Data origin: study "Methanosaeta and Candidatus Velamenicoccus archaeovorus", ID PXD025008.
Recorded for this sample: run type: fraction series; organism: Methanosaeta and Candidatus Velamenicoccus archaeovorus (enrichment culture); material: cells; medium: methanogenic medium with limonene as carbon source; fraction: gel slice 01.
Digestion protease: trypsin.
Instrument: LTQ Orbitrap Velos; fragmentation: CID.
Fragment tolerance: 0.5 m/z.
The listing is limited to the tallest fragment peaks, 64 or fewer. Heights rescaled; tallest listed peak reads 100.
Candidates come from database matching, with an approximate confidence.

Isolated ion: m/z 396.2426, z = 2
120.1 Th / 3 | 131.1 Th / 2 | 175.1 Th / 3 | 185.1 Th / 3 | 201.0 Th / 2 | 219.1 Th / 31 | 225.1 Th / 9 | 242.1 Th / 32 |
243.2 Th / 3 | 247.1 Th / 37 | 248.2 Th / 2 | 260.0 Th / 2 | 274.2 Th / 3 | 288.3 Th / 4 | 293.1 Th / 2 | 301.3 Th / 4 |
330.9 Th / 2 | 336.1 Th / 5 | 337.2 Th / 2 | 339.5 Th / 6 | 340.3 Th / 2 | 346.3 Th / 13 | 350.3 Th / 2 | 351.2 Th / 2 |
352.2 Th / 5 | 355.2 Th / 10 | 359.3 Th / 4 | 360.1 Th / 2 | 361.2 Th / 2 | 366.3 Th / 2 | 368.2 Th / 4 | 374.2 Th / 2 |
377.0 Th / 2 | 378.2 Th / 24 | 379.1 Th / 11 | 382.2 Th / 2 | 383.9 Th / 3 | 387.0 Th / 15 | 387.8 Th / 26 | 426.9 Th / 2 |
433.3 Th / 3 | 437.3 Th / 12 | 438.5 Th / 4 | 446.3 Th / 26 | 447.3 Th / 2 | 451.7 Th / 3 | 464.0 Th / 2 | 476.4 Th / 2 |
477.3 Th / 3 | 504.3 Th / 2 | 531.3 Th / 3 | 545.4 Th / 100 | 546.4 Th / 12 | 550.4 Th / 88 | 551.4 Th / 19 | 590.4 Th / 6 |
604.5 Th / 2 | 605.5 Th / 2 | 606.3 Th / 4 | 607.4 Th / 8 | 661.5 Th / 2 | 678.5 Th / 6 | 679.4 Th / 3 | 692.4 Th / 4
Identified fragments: y1 +R 175.1; y2 +L 288.3; y3 +A 359.3; y4 +S 446.3; y5 +V 545.4; y6 +F 692.4; b2 +VF 247.1; b3 +V 346.3; b4 +S 433.3; b5 +A 504.3; a2 219.1; immonium F 120.1; y4 isotope 447.3; y5 isotope 546.4
Best candidate: VFVSALR, 0.99
Mods: none; Elemental formula: C37H62N10O9; Calculated mass: 790.4701 Da; Bond coverage: 6 of 6; Neutral mass: 790.471 Da